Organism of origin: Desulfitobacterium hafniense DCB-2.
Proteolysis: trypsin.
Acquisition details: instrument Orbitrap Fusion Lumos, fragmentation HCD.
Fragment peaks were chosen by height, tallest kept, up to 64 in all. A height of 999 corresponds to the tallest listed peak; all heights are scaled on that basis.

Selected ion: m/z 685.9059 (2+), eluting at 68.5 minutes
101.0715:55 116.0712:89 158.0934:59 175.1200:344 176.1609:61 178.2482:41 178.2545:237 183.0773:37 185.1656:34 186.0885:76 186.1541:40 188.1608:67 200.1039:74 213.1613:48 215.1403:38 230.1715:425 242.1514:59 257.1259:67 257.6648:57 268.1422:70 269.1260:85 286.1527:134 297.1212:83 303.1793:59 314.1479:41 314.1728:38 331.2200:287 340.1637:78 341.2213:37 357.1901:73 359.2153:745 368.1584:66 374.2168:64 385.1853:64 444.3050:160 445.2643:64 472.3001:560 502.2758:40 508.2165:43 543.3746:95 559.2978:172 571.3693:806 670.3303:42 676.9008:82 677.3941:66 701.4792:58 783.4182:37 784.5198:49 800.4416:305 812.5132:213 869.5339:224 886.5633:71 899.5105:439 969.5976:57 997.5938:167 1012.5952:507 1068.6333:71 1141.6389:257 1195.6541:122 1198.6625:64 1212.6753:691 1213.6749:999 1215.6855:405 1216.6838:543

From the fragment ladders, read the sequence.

The precursor appears at m/z 685.9059 with charge 2+; its neutral mass is 1369.797 Da.

Reading the y ions from the C-terminus, with water plus a proton (19.018) as the start:
y1 175.1200: +156.1022 = R
y2 303.1793: +128.0593 = Q
y3 374.2168: +71.0375 = A
y4 502.2758: +128.0590 = Q
y5 559.2978: +57.0220 = G
y7 800.4416: +241.1438 = perhaps L/I + Q (order unknown)
y8 899.5105: +99.0689 = V
y9 1012.5952: +113.0847 = L/I
From the end of the y ladder to the whole peptide (MH+): 358.21 = E with the terminal +229.16

Stepping through the b ions from the N-terminus, beginning from a proton (1.007):
b1 359.2153: +358.2080 = E with the terminal +229.16
b2 472.3001: +113.0848 = L/I
b3 571.3693: +99.0692 = V
b5 812.5132: +241.1439 = perhaps L/I + Q (order unknown)
b6 869.5339: +57.0207 = G
b7 997.5938: +128.0599 = Q
b8 1068.6333: +71.0395 = A
MH+ minus water minus the last b ion: 284.16 = perhaps Q + R (order unknown)

That gives (tmt)-ELV[241.1439 Da]GQAQR; these steps do not settle the rest. Read L as L or I.

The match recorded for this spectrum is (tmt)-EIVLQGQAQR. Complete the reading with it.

241.1439: LQ, 241.143 by calculation
Total: 1369.788 Da calculated, 1369.797 Da from the precursor.

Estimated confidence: high
What each peak is: 101.07 (imm. Q) | 158.09 (y(1)-NH3) | 175.12 (y(1)) | 185.17 (IV-CO internal) | 186.09 (QG internal) | 200.10 (QA internal) | 213.16 (IV internal) | 230.17 (tag ion) | 242.15 (LQ internal) | 257.13 (GQA internal) | 286.15 (y(2)-NH3) | 303.18 (y(2)) | 314.15 (QGQ internal) | 331.22 (a(1)) | 341.22 (VLQ internal) | 357.19 (y(3)-NH3) | 359.22 (b(1)) | 374.22 (y(3)) | 385.19 (QGQA internal) | 444.31 (a(2)) | 472.30 (b(2)) | 502.28 (y(4)) | 543.37 (a(3)) | 559.30 (y(5)) | 571.37 (b(3)) | 670.33 (y(6)-NH3) | 676.90 (precursor-H2O²⁺) | 677.39 (precursor-NH3²⁺) | 783.42 (y(7)-NH3) | 784.52 (a(5)) | 800.44 (y(7)) | 812.51 (b(5)) | 869.53 (b(6)) | 899.51 (y(8)) | 969.60 (a(7)) | 997.59 (b(7)) | 1012.60 (y(9)) | 1068.63 (b(8))